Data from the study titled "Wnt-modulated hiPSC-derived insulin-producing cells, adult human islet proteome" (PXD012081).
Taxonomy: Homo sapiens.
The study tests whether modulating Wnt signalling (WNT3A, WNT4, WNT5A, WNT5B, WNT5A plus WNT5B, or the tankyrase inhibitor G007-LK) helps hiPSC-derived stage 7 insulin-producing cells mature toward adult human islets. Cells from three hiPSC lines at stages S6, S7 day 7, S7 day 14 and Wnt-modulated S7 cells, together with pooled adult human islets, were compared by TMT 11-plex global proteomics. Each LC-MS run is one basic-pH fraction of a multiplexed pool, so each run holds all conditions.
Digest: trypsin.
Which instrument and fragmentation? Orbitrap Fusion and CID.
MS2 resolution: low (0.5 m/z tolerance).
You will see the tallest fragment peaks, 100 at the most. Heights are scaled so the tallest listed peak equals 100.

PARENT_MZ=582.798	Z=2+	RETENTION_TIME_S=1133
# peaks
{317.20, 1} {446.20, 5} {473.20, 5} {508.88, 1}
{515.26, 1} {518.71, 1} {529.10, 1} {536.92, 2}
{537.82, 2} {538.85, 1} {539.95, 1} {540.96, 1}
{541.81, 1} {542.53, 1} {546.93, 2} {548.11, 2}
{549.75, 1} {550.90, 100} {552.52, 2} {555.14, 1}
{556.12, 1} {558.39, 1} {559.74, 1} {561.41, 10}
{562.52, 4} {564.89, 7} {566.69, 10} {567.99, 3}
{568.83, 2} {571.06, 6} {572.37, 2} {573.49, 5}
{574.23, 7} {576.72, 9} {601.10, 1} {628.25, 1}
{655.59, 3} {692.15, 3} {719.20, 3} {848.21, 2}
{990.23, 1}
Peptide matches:
#1 [+229.1629]-LNM[+15.9949]DEAAR, 90%
Mods: a TMT 6/10/11-plex tag on the N-terminus and oxidation on M3
Bonds covered: 2 of 7
Observed mass: 1163.581 Da
Order not fixed by the main ion series: L1-M3, E5-R8
Peaks accounted for: {"y4": 446.20, "y5": 561.41, "y5 isotope": 562.52, "b4": 719.20}